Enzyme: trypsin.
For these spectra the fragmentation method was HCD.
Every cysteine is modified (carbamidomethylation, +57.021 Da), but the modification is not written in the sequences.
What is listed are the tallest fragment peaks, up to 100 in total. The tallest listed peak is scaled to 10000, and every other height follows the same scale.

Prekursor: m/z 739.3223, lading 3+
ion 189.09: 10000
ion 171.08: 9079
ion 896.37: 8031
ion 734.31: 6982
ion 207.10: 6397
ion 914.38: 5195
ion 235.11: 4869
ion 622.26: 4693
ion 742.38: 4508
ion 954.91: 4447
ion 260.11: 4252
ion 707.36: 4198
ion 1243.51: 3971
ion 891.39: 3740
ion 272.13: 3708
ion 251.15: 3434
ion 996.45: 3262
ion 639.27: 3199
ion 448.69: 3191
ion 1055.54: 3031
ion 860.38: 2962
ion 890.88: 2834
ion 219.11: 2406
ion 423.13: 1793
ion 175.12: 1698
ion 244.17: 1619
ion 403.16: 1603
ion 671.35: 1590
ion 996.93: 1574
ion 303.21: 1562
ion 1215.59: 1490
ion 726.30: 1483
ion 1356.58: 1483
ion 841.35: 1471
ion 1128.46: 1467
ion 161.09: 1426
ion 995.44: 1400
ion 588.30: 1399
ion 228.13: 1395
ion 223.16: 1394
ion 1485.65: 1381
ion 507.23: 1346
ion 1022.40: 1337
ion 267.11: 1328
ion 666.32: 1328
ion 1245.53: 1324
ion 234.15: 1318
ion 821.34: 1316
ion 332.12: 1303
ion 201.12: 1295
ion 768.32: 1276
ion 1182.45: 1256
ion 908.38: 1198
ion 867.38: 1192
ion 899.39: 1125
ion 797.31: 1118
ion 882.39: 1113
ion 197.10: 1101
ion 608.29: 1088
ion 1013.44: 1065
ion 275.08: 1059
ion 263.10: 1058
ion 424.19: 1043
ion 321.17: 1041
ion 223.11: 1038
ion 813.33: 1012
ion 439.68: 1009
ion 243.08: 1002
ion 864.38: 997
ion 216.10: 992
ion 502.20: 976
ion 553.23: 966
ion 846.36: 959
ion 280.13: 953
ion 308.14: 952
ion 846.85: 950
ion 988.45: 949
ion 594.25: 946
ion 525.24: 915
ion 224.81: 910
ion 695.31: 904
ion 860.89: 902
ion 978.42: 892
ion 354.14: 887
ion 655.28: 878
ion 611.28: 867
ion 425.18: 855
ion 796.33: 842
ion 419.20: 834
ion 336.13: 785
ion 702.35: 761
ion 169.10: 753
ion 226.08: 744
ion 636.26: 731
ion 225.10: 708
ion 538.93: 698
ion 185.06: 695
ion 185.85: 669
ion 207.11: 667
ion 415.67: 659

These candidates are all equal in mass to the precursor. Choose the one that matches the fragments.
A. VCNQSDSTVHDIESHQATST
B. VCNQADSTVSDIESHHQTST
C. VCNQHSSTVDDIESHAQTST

Select C (VCNQHSSTVDDIESHAQTST). Per candidate, the matched b and y ions number 11 for A, 6 for B and 18 for C.

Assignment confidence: near certain, 99%
What each peak is:
y2-H2O 189.09
internal HS-CO 197.10
internal TV 201.12
y2 207.10
internal HS 225.10
b2 260.11
internal CN 275.08
y3 308.14
internal ESH-H2O 336.13
internal ESH 354.14
internal SHAQ 424.19
internal ESHA 425.18
b8-H2O 2+ 448.69
b4 502.20
b9 2+ 507.23
a5 611.28
b11 2+ 622.26
b5 639.27
b6 726.30
b13-H2O 2+ 734.31
b7 813.33
b15-H2O 2+ 846.36
b15-NH3 2+ 846.85
y8 860.38
b16 2+ 890.88
b16 2+ iso1 891.39
b8-H2O 896.37
b8 914.38
b17 2+ 954.91
b9-H2O 995.44
b18-NH3 2+ 996.93
b9 1013.44
b10 1128.46
b11 1243.51
b12 1356.58
b13 1485.65